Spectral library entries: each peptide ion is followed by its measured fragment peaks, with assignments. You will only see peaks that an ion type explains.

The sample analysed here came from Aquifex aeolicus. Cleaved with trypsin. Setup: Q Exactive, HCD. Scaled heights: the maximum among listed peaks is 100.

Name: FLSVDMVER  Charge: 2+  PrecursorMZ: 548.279
<peaks>
mz 948.4746 intensity 10 = y(8);
mz 835.3970 intensity 100 = y(7);
mz 817.3870 intensity 3 = y(7)-H2O;
mz 748.3666 intensity 14 = y(6);
mz 649.2971 intensity 24 = y(5);
mz 534.2707 intensity 16 = y(4);
mz 403.2307 intensity 3 = y(3);
mz 348.1925 intensity 3 = b(3);
mz 330.1814 intensity 6 = b(3)-H2O;
mz 304.1611 intensity 2 = y(2);
mz 302.1346 intensity 2 = int(SVD);
mz 287.1342 intensity 2 = y(2)-NH3;
mz 261.1595 intensity 15 = b(2);
mz 247.0741 intensity 2 = int(DM);
mz 233.1648 intensity 53 = a(2);
mz 201.1236 intensity 6 = int(LS);
mz 175.1189 intensity 11 = y(1);
mz 173.1286 intensity 2 = int(LS-CO)
</peaks>
Chance of being right: 99%

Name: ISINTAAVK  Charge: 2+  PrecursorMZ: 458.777
<peaks>
mz 803.4636 intensity 100 = y(8);
mz 785.4460 intensity 11 = y(8)-H2O;
mz 716.4286 intensity 59 = y(7);
mz 603.3457 intensity 49 = y(6);
mz 489.3019 intensity 17 = y(5);
mz 388.2534 intensity 9 = y(4);
mz 358.1719 intensity 16 = int(NTAA);
mz 317.2184 intensity 8 = y(3);
mz 246.1812 intensity 8 = y(2);
mz 216.0985 intensity 7 = int(NT);
mz 201.1238 intensity 44 = b(2);
mz 183.1130 intensity 11 = b(2)-H2O;
mz 173.1290 intensity 62 = a(2)
</peaks>
Chance of being right: 99%